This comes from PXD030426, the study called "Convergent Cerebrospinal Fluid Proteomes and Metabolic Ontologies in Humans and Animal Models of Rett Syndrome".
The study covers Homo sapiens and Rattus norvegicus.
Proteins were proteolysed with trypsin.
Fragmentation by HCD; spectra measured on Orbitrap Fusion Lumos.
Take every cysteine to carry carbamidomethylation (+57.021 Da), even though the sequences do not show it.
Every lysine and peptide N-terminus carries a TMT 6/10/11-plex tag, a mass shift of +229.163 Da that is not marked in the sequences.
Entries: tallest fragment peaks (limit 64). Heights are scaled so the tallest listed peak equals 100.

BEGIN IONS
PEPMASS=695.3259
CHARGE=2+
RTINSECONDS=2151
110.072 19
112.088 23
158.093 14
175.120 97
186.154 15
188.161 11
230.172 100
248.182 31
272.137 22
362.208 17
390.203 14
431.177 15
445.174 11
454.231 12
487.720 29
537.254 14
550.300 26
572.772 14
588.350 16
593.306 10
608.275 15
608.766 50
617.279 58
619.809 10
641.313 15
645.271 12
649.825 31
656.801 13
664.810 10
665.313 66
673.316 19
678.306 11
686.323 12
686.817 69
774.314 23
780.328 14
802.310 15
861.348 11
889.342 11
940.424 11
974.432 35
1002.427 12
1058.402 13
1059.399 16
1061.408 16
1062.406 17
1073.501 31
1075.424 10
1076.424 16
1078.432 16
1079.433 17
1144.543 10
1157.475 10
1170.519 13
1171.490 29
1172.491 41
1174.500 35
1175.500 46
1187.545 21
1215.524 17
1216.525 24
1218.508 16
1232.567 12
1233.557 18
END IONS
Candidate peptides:
  CCTESLVNR and a sodium ion in place of a proton (+21.982 Da), position not fixed by the fragments: 90%
Annotated peaks: 230.172 = tag ion; 175.120 = y1; 686.817 = p-NH3++; 974.432 = a6; 774.314 = a4; 112.088 = R-NH3 immonium; 272.137 = y2-NH3; 362.208 = a1; 588.350 = y5; 802.310 = b4; 158.093 = y1-NH3; 390.203 = b1; 686.323 = p-H2O++; 1002.427 = b6; 889.342 = b5; 861.348 = a5